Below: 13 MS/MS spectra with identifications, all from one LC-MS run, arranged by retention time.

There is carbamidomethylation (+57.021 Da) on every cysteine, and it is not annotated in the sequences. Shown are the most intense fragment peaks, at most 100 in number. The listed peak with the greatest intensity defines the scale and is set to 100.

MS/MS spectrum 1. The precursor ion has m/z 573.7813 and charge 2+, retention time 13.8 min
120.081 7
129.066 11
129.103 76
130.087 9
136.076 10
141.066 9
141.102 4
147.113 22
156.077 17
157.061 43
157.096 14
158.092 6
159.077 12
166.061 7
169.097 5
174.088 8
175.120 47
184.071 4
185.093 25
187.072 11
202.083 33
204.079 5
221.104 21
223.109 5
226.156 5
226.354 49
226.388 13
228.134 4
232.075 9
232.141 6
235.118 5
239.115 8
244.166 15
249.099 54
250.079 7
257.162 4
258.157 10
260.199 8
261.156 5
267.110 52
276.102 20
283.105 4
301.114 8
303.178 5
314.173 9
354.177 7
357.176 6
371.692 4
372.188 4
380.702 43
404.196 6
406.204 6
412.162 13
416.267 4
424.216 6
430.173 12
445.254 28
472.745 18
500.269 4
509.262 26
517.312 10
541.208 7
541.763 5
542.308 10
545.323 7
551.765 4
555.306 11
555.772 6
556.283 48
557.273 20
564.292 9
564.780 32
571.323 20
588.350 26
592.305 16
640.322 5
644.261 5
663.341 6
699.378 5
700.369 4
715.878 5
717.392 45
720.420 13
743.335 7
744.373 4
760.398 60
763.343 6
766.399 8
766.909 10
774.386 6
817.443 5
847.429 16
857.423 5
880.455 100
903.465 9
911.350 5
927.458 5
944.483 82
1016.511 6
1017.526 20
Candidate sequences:
1. EHYEATIQR, probability 99%
Explained intensity: 31%
Organism: Homo sapiens
Measured neutral mass: 1145.548 Da
Identified fragments: y1+ = 175.120, y2+ = 303.178, y3+ = 416.267, y4+ = 517.312, y5+ = 588.350, y6+ = 717.392, y7+ = 880.455, y8++ = 509.262, b2+ = 267.110, b3+ = 430.173, y1-NH3+ = 158.092, y5-NH3+ = 571.323, y6-H2O+ = 699.378, y6-NH3+ = 700.369, b2-H2O+ = 249.099, b3-H2O+ = 412.162, b4-H2O+ = 541.208, a2+ = 239.115, parent-H2O++ = 564.780, imm Y = 136.076

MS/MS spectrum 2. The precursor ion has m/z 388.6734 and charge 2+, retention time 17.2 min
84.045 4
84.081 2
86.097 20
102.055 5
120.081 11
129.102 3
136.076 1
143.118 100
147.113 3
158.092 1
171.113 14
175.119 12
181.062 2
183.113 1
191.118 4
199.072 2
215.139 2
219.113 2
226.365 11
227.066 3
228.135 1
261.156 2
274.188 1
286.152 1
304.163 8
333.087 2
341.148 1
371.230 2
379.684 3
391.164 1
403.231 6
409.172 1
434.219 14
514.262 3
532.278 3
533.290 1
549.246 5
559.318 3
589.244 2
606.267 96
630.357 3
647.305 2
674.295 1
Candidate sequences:
1. EDPSSNK, probability 90%
Explained intensity: 8%
Organism: Homo sapiens
Measured neutral mass: 775.332 Da
Identified fragments: y1+ = 147.113, y2+ = 261.156, y5+ = 532.278, y6+ = 647.305, y1-H2O+ = 129.102, y5-H2O+ = 514.262, b2-H2O+ = 227.066, a1+ = 102.055, imm E-H2O = 84.045, imm K-NH3 = 84.081

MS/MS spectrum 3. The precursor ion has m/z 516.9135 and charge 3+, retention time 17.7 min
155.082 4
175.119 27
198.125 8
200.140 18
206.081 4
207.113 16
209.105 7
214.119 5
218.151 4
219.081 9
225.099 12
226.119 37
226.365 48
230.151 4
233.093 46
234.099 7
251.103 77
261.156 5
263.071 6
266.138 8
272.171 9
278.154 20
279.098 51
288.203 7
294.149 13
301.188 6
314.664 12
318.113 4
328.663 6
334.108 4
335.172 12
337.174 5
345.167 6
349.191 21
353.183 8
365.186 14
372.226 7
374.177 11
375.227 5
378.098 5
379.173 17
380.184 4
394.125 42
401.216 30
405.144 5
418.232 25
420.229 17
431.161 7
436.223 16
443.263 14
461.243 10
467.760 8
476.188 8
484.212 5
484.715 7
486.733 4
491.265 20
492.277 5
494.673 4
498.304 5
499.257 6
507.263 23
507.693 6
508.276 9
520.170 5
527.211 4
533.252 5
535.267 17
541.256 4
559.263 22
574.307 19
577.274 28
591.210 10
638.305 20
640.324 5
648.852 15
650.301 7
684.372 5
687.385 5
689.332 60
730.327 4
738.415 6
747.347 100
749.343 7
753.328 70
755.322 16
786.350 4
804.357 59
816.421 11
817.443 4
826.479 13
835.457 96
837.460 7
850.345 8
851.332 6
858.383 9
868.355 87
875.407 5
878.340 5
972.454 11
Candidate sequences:
1. HSPGPTPQPDCSLR, probability 99%
Explained intensity: 17%
Organism: Homo sapiens
Measured neutral mass: 1547.719 Da
Identified fragments: y1+ = 175.119, y2+ = 288.203, y4+ = 535.267, y6+ = 747.347, y6++ = 374.177, y7+ = 875.407, y8+ = 972.454, y8++ = 486.733, b2+ = 225.099, b4+ = 379.173, b6+ = 577.274, y6-NH3+ = 730.327, y7-NH3+ = 858.383, b6-H2O+ = 559.263, b7-H2O++ = 328.663

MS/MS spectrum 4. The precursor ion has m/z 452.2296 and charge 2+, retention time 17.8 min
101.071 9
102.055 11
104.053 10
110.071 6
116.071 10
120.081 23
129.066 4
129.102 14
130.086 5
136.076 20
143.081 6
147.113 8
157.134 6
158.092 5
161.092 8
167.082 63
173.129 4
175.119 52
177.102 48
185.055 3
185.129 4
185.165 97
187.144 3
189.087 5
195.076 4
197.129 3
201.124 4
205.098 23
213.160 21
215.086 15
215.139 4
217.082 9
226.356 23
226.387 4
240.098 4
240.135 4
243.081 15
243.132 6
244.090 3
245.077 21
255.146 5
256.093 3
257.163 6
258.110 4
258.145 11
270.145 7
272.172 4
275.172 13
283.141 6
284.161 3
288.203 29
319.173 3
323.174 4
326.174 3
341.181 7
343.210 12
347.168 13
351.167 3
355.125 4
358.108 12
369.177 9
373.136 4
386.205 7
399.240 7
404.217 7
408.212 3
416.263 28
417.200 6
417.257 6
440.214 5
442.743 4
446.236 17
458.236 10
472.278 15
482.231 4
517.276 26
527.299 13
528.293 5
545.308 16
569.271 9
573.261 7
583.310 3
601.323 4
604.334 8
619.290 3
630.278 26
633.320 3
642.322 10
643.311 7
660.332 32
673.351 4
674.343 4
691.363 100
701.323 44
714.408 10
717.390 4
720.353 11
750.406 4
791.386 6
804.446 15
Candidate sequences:
1. EGSLAVGDR, probability 90%
Explained intensity: 12%
Organism: Homo sapiens
Measured neutral mass: 902.445 Da
Identified fragments: y1+ = 175.119, y3+ = 347.168, y4+ = 446.236, y5+ = 517.276, y7+ = 717.390, y1-NH3+ = 158.092, b3-H2O+ = 256.093, b4-H2O+ = 369.177, b5-H2O+ = 440.214, a1+ = 102.055

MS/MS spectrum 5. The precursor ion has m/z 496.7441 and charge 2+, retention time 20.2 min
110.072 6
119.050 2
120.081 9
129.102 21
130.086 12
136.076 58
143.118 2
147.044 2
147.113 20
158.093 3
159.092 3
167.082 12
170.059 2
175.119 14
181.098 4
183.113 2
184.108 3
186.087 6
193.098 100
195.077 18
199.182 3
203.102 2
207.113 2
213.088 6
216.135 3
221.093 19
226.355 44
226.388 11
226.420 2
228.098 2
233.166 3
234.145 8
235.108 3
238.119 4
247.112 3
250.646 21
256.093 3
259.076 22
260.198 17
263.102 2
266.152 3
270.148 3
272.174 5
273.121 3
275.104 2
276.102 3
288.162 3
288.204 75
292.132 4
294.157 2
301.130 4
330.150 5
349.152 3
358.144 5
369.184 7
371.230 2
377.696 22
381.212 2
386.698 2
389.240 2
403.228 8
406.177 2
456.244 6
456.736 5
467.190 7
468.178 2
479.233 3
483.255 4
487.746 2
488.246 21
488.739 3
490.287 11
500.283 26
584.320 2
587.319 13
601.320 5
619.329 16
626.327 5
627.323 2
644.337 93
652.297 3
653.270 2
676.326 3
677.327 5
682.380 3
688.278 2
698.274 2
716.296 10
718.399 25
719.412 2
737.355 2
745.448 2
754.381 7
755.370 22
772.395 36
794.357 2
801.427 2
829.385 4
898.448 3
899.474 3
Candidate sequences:
1. GYQGSPDLR, probability 99%
Explained intensity: 55%
Organism: Homo sapiens
Measured neutral mass: 991.474 Da
Identified fragments: y1+ = 175.119, y2+ = 288.204, y3+ = 403.228, y4+ = 500.283, y4++ = 250.646, y5+ = 587.319, y6+ = 644.337, y7+ = 772.395, y7++ = 386.698, b2+ = 221.093, b3+ = 349.152, b4+ = 406.177, y1-NH3+ = 158.093, y4-NH3+ = 483.255, y6-H2O+ = 626.327, y7-H2O+ = 754.381, y7-NH3+ = 755.370, y7-H2O++ = 377.696, a2+ = 193.098, internal-QG = 186.087, internal-PD = 213.088, internal-QGS = 273.121, internal-YQ = 292.132, imm Y = 136.076

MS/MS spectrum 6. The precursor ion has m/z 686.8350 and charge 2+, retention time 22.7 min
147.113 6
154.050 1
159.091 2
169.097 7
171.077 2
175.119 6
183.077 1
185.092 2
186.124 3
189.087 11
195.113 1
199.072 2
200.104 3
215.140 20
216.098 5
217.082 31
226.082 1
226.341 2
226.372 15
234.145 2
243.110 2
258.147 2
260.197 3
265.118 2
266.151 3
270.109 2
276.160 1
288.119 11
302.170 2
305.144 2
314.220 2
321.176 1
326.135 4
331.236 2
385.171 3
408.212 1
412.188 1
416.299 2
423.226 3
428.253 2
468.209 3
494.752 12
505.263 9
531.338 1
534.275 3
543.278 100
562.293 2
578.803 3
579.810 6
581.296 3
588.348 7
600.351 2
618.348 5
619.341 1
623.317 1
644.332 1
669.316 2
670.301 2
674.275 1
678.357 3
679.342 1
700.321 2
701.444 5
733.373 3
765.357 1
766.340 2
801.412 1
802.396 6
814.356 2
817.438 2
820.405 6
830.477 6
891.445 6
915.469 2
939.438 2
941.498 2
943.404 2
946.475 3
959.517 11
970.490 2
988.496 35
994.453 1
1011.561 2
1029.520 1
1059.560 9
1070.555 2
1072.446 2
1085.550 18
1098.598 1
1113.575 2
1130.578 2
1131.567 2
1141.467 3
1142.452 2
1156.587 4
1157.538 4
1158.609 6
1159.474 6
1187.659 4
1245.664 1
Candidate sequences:
1. SEAPPASDLPSSSK, probability 99%
Explained intensity: 58%
Organism: Homo sapiens
Measured neutral mass: 1371.655 Da
Identified fragments: y1+ = 147.113, y2+ = 234.145, y3+ = 321.176, y4+ = 408.212, y5+ = 505.263, y6+ = 618.348, y7+ = 733.373, y8+ = 820.405, y9+ = 891.445, y10+ = 988.496, y10++ = 494.752, y11+ = 1085.550, y11++ = 543.278, y12+ = 1156.587, b2+ = 217.082, b3+ = 288.119, b4+ = 385.171, y8-H2O+ = 802.396, y10-H2O+ = 970.490, y11-H2O++ = 534.275, b2-H2O+ = 199.072, b3-H2O+ = 270.109, a2+ = 189.087, internal-AP = 169.097, internal-PS = 185.092, internal-PP = 195.113, internal-APP = 266.151, internal-PPASD = 468.209, internal-PPASDL = 581.296

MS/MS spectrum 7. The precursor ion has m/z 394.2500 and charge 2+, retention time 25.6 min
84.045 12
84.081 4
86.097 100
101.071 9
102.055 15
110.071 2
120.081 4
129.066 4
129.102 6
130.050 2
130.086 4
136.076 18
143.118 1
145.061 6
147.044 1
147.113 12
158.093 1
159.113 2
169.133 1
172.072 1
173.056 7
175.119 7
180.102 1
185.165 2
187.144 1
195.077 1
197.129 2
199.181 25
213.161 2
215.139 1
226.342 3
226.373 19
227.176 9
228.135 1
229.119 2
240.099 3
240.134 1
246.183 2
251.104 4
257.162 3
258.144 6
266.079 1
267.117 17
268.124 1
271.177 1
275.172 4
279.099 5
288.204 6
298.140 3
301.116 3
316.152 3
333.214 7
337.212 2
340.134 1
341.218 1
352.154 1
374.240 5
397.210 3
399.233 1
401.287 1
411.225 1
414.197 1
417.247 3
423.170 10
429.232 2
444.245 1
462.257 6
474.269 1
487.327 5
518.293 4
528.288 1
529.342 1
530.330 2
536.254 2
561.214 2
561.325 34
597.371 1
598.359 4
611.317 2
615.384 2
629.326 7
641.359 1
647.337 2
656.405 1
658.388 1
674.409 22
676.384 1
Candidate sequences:
1. ILVESVK, probability 99%
Explained intensity: 55%
Organism: Homo sapiens
Measured neutral mass: 786.485 Da
Identified fragments: y1+ = 147.113, y2+ = 246.183, y3+ = 333.214, y4+ = 462.257, y5+ = 561.325, y6+ = 674.409, b2+ = 227.176, y1-H2O+ = 129.102, y1-NH3+ = 130.086, y4-H2O+ = 444.245, y6-H2O+ = 656.405, a2+ = 199.181, internal-LV-CO = 185.165, internal-LV = 213.161, internal-VE = 229.119, internal-VES-H2O = 298.140, internal-VES = 316.152, internal-LVES = 429.232, imm E-H2O = 84.045, imm K-NH3 = 84.081, imm L/I = 86.097, imm E = 102.055

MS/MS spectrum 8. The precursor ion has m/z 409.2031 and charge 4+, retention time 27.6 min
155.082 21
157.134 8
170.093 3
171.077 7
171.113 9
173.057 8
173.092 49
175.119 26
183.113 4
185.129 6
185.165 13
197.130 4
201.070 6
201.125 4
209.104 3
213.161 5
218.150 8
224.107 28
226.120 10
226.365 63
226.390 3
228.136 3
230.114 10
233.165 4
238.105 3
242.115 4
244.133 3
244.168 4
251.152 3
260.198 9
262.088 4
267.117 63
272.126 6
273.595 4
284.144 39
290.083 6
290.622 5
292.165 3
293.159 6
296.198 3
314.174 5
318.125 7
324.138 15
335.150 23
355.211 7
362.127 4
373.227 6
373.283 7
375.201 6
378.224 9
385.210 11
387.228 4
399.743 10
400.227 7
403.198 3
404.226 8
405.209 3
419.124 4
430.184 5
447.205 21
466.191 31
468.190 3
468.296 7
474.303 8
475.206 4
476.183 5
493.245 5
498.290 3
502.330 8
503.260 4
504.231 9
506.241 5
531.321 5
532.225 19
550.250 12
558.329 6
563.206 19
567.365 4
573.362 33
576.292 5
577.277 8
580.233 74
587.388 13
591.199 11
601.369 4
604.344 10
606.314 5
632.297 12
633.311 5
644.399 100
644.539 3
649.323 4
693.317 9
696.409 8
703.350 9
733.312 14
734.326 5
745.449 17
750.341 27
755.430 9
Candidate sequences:
1. KYEEVCEEVLHAK, probability 90%
Explained intensity: 13%
Organism: Homo sapiens
Measured neutral mass: 1632.783 Da
Identified fragments: y2+ = 218.150, y3+ = 355.211, y4+ = 468.296, y5+ = 567.365, y6+ = 696.409, y8++ = 493.245, b2+ = 292.165, b4+ = 550.250, b5+ = 649.323, y2-NH3+ = 201.125, y7-H2O++ = 404.226, b3-H2O+ = 403.198, b4-NH3++ = 267.117, b5-NH3+ = 632.297

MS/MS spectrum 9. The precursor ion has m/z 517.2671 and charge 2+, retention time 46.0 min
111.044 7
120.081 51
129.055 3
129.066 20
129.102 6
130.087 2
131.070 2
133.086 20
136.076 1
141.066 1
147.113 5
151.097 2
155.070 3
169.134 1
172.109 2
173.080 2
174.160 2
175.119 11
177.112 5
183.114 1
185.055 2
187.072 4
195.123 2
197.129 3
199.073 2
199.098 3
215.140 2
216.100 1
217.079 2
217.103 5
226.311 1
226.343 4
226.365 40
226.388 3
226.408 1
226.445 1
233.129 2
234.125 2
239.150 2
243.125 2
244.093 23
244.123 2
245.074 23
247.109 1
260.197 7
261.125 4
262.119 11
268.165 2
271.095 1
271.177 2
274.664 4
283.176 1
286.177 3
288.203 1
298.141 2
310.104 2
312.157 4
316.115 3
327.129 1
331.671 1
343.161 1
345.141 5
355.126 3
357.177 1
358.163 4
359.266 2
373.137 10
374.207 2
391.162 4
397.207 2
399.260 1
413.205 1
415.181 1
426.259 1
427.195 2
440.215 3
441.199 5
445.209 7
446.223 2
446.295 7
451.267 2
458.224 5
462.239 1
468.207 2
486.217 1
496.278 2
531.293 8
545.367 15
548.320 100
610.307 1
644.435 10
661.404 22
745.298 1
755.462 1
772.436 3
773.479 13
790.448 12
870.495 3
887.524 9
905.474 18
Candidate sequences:
1. GADELPYLR, probability 90%
Explained intensity: 42%
Organism: Homo sapiens
Measured neutral mass: 1032.520 Da
Identified fragments: y1+ = 175.119, y2+ = 288.203, y3+ = 451.267, y4+ = 548.320, y4++ = 274.664, y5+ = 661.404, y6+ = 790.448, y7+ = 905.474, b2+ = 129.066, b3+ = 244.093, b4+ = 373.137, b5+ = 486.217, y2-NH3+ = 271.177, y4-NH3+ = 531.293, y6-H2O+ = 772.436, b4-H2O+ = 355.126, b5-H2O+ = 468.207, a3+ = 216.100, a4+ = 345.141, a5+ = 458.224, internal-ADE = 316.115, internal-DEL = 358.163, internal-LPY = 374.207, imm Y = 136.076
Likely also present: FNEVVSVLK, charge 2, m/z 517.80; its peaks: y1+ = 147.113, y2+ = 260.197, b2+ = 262.119, y3+ = 359.266, b3+ = 391.162, y4+ = 446.295, y5+ = 545.367, y6+ = 644.435, y7+ = 773.479, y8+ = 887.524

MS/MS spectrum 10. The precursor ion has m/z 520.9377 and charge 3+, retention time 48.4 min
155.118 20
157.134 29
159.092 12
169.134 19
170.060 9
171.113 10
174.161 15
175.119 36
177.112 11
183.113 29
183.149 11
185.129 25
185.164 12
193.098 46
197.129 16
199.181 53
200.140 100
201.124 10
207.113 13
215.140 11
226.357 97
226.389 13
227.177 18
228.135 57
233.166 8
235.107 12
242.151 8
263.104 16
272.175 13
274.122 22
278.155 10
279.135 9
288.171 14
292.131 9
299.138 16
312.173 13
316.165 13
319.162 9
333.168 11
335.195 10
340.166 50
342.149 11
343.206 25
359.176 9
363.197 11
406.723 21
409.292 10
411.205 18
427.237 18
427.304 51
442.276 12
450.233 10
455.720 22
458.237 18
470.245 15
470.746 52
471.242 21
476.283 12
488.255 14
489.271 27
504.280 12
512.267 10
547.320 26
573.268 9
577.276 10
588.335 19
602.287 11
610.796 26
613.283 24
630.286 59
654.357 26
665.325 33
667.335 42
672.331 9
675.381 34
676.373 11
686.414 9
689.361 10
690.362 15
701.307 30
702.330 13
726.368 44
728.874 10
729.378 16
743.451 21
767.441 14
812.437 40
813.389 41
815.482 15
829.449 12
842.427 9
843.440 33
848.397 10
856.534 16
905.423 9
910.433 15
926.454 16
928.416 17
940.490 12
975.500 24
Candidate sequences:
1. NLLNMYHQALSTR, probability 99%
Explained intensity: 22%
Organism: Homo sapiens
Measured neutral mass: 1559.791 Da
Identified fragments: y1+ = 175.119, y3+ = 363.197, y4+ = 476.283, y5+ = 547.320, y6+ = 675.381, y7+ = 812.437, y7++ = 406.723, y8+ = 975.500, y8++ = 488.255, y10++ = 610.796, y11++ = 667.335, b2+ = 228.135, y10-NH3++ = 602.287, a2+ = 200.140, internal-LNM = 359.176

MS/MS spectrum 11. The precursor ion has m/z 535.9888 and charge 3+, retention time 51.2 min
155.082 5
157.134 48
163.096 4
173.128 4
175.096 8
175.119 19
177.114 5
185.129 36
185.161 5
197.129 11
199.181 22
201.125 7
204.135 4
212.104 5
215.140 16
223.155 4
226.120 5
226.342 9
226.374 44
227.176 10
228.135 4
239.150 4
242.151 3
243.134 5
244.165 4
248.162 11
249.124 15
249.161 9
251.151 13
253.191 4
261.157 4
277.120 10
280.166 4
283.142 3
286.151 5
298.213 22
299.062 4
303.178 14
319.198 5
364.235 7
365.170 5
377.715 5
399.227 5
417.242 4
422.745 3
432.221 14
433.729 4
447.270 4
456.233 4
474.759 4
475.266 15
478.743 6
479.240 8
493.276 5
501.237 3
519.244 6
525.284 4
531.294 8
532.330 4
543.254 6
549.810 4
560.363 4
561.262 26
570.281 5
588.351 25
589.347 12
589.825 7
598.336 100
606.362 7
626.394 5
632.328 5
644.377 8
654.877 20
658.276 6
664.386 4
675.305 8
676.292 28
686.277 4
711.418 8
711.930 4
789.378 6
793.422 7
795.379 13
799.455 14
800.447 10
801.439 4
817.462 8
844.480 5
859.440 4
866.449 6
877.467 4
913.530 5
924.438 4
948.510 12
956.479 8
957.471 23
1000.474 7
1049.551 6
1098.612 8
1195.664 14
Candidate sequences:
1. ALLLPGQMRPPLATK, probability 99%
Explained intensity: 30%
Organism: Homo sapiens
Measured neutral mass: 1604.945 Da
Identified fragments: y2+ = 248.162, y3+ = 319.198, y6+ = 626.394, y8+ = 913.530, y10+ = 1098.612, y10++ = 549.810, y11+ = 1195.664, y11++ = 598.336, y12++ = 654.877, y13++ = 711.418, b2+ = 185.129, b3+ = 298.213, y11-NH3++ = 589.825, a2+ = 157.134, internal-PGQ = 283.142, internal-PGQMR = 570.281

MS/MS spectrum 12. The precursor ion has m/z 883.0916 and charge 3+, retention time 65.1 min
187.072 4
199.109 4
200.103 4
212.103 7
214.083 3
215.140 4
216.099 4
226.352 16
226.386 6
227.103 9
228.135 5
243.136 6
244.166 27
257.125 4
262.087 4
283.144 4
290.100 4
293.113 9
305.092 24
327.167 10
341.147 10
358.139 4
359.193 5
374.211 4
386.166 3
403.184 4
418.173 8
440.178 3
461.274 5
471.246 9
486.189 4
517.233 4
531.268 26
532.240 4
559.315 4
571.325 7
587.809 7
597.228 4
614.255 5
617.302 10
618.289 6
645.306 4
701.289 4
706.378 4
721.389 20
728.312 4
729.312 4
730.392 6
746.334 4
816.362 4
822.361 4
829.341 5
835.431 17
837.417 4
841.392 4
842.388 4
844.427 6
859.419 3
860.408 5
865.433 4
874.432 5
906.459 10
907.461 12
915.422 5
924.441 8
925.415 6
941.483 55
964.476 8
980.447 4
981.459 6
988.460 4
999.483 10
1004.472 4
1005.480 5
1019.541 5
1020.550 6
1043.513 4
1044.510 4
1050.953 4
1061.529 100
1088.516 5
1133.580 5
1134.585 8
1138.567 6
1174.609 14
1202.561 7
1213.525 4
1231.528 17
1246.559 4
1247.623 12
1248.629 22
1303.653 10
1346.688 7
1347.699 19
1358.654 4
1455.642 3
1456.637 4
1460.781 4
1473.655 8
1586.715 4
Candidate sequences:
1. GANDQGASGALSSDLELPENPYSQVK, probability 99%
Explained intensity: 39%
Organism: Homo sapiens
Measured neutral mass: 2646.253 Da
Identified fragments: y4+ = 461.274, y6+ = 721.389, y7+ = 835.431, y8+ = 964.476, y9+ = 1061.529, y9++ = 531.268, y10+ = 1174.609, y10++ = 587.809, y11+ = 1303.653, b4+ = 358.139, b5+ = 486.189, b7+ = 614.255, b8+ = 701.289, b10+ = 829.341, b14+ = 1231.528, b16+ = 1473.655, b17+ = 1586.715, y9-H2O+ = 1043.513, y9-NH3+ = 1044.510, b7-NH3+ = 597.228, b11-NH3+ = 925.415, b14-H2O+ = 1213.525, b16-H2O+ = 1455.642, b16-NH3+ = 1456.637, internal-GAS = 216.099, internal-QGA = 257.125, internal-SSD = 290.100, internal-PEN = 341.147, internal-LSSD = 403.184, internal-DLEL = 471.246
Likely also present: SGCIVNNLAEFTVDPK, charge 2, m/z 882.43; its peaks: y2+ = 244.166, b3+ = 305.092, y3+ = 359.193, b4+ = 418.173, y6+ = 706.378, y8+ = 906.459, y9+ = 1019.541, y10+ = 1133.580, y11+ = 1247.623

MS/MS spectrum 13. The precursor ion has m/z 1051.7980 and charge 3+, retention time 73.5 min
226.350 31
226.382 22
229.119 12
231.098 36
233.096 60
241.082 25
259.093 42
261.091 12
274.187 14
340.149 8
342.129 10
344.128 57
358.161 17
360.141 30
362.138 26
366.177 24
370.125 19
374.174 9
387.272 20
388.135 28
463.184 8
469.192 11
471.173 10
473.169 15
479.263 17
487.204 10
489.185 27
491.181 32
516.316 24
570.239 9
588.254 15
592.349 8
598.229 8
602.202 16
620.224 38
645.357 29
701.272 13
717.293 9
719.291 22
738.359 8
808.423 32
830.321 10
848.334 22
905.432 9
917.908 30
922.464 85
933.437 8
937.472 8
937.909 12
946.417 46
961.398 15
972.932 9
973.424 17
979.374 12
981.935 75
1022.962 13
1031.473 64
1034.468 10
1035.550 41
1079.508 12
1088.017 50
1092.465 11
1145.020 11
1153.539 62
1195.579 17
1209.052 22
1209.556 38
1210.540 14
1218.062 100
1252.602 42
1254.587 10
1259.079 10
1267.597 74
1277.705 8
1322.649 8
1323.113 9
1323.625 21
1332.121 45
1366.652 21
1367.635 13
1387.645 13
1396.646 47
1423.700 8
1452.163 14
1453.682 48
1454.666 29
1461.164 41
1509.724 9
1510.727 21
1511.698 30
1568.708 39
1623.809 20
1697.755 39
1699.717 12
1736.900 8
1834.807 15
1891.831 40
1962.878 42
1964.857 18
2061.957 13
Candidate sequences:
1. MTEEEVEMLVAGHEDSNGCINYEELVR, probability 99%
Explained intensity: 83%
Organism: Homo sapiens
Measured neutral mass: 3152.372 Da
Identified fragments: y2+ = 274.187, y3+ = 387.272, y4+ = 516.316, y5+ = 645.357, y6+ = 808.423, y7+ = 922.464, y8+ = 1035.550, y9+ = 1195.579, y10+ = 1252.602, y11+ = 1366.652, y12+ = 1453.682, y13+ = 1568.708, y14+ = 1697.755, y15+ = 1834.807, y15++ = 917.908, y16+ = 1891.831, y16++ = 946.417, y17+ = 1962.878, y17++ = 981.935, y18+ = 2061.957, y18++ = 1031.473, y19++ = 1088.017, y20++ = 1153.539, y21++ = 1218.062, y22++ = 1267.597, y23++ = 1332.121, y24++ = 1396.646, y25++ = 1461.164, y26++ = 1511.698, b2+ = 233.096, b3+ = 362.138, b4+ = 491.181, b5+ = 620.224, b6+ = 719.291, b7+ = 848.334, b8+ = 979.374, b9+ = 1092.465, y7-NH3+ = 905.432, y16-NH3++ = 937.909, y17-H2O++ = 972.932, y17-NH3++ = 973.424, y18-NH3++ = 1022.962, y19-NH3++ = 1079.508, y20-NH3++ = 1145.020, y21-H2O++ = 1209.052, y21-NH3++ = 1209.556, y22-NH3++ = 1259.079, y23-H2O++ = 1323.113, y24-H2O++ = 1387.645, y25-H2O++ = 1452.163, b3-H2O+ = 344.128, b4-H2O+ = 473.169, b6-H2O+ = 701.272, b7-H2O+ = 830.321, a4+ = 463.184, internal-EV = 229.119, internal-TE = 231.098, internal-EE-H2O = 241.082, internal-EE = 259.093, internal-EM = 261.091, internal-EEV-H2O = 340.149, internal-TEE-H2O = 342.129, internal-EEV = 358.161, internal-TEE = 360.141, internal-EEE-H2O = 370.125, internal-EML = 374.174, internal-EEE = 388.135, internal-EEEV = 487.204, internal-TEEE = 489.185, y23-H2O++ isotope = 1323.625

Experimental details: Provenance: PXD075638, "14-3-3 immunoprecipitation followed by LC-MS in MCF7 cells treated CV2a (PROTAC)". In terms of species, the sample is from Homo sapiens. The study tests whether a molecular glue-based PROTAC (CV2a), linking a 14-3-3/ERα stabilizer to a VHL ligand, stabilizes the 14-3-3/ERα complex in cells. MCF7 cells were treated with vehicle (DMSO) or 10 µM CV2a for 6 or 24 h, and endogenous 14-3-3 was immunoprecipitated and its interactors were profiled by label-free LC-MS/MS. Recorded for this sample: strain: MCF7; material: cells; extract: pan-14-3-3 immunoprecipitation. Digest: trypsin. Fragmentation by HCD; spectra measured on Orbitrap Exploris 480.